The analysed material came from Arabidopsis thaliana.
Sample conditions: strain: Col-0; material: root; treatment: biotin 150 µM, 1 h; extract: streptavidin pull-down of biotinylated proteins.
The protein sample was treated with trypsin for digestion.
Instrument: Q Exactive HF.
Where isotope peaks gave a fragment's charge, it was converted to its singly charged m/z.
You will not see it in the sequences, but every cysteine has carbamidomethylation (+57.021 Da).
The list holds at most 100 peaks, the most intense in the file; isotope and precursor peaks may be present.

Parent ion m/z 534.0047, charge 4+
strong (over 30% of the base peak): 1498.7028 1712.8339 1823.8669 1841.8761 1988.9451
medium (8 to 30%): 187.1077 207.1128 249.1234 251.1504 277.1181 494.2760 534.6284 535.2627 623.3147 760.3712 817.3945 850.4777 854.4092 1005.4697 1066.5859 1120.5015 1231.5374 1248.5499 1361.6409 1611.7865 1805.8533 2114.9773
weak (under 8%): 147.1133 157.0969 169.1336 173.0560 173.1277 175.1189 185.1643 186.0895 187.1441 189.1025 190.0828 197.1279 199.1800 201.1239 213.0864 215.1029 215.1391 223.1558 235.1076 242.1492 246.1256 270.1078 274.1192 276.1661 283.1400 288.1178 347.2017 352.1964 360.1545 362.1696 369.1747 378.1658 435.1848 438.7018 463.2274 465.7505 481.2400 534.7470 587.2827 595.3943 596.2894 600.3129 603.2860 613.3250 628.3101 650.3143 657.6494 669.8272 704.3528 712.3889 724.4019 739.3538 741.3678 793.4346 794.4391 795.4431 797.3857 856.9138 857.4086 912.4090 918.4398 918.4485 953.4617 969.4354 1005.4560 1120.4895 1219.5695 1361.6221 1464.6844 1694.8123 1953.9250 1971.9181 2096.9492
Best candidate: GSFETIHIQDSTGHEFATR
Confidence in the match: high, 99%
PTMs: none
Formula: C92H137N27O32
Theoretical neutral mass: 2131.9923 Da
Precursor error: -1.2 ppm
Intensity explained: 73%
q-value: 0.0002
Measured neutral mass: 2131.990 Da
Labelled peaks: 175.1189 = y_1, 187.1441 = int. TI-CO, 197.1279 = int. TI-H2O, 207.1128 = int. SF-CO, 215.1391 = int. TI, 223.1558 = int. IH-CO, 235.1076 = int. SF, 242.1492 = int. IQ, 249.1234 = int. FE-CO, 251.1504 = int. IH, 274.1192 = b_3-H2O, 276.1661 = y_2, 277.1181 = int. FE, 347.2017 = y_3, 352.1964 = int. TIH, 360.1545 = int. FET-H2O, 378.1658 = int. FET, 481.2400 = int. ETIH, 494.2760 = y_4, 623.3147 = y_5, 760.3712 = y_6, 797.3857 = y_14-H2O++, 817.3945 = y_7, 856.9138 = y_15++, 857.4086 = y_15++ isotope, 918.4398 = y_8, 1005.4697 = y_9, 1120.5015 = y_10, 1231.5374 = y_11-NH3, 1248.5499 = y_11, 1361.6409 = y_12, 1498.7028 = y_13, 1611.7865 = y_14, 1694.8123 = y_15-H2O, 1712.8339 = y_15, 1823.8669 = y_16-H2O, 1841.8761 = y_16, 1971.9181 = y_17-NH3, 1988.9451 = y_17